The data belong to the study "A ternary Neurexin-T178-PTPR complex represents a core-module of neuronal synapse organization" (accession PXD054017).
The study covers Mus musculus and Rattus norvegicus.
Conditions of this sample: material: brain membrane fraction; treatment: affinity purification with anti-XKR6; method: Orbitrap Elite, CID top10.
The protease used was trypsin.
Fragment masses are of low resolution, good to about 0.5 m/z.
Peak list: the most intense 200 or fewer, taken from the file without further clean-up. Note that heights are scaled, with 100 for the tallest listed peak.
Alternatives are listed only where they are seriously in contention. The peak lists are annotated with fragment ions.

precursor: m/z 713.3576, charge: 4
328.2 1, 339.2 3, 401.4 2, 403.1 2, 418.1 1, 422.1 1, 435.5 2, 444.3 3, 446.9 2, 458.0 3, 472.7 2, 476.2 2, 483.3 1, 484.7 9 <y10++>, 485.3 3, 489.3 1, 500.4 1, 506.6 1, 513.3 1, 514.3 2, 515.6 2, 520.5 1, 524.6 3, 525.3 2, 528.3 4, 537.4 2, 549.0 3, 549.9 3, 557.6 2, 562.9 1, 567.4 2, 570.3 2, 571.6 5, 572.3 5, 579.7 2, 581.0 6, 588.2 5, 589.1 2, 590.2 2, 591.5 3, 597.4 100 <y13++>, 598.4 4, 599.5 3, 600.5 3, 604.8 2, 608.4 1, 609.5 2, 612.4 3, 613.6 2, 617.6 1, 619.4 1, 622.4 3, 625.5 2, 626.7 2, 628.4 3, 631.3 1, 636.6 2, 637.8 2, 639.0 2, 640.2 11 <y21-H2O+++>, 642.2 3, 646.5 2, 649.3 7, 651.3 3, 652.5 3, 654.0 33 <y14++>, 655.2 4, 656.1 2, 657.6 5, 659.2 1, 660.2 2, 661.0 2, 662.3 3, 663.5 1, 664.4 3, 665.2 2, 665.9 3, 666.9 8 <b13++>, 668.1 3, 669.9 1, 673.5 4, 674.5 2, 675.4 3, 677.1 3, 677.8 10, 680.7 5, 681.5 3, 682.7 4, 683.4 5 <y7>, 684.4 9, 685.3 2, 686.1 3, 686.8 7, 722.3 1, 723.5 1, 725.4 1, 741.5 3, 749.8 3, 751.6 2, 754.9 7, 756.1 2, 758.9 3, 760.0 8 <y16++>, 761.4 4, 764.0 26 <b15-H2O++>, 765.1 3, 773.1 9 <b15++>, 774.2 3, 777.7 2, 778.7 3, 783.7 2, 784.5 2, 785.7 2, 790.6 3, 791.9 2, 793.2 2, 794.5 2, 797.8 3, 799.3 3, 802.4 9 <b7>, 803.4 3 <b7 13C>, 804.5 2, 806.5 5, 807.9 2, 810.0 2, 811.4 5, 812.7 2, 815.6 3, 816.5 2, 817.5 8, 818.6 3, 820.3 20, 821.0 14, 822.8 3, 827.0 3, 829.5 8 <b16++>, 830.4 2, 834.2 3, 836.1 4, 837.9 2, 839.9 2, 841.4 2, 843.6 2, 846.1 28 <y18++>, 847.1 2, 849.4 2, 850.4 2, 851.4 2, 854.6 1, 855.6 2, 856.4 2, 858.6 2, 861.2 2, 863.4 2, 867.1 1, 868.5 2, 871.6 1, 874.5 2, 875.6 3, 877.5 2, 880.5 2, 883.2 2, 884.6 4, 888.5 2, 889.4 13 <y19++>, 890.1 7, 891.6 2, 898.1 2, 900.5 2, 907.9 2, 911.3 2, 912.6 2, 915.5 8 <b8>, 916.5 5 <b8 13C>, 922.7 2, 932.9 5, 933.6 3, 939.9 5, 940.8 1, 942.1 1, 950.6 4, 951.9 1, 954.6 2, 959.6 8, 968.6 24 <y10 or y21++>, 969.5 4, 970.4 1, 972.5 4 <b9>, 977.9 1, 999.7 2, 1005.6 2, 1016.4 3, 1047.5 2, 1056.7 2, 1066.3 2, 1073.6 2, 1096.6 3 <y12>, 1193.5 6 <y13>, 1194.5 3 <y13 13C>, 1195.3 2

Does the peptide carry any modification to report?
Yes - carbamidomethylation on C6.

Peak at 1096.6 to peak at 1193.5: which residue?
Observed difference: 96.9. Matching residue: proline (P). Residue mass: 97.1.

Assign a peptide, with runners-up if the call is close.
GLRGEC(+57.02)ELGTSGDVLLPGAPSTGHGLGDK - confident

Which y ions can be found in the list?
y7, y10, y12, y13, y14, y16, y18 and y19.

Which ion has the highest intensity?
mz=597.4; ion=y13++; description=the last 13 residues (PGAPSTGHGLGDK), charge 2+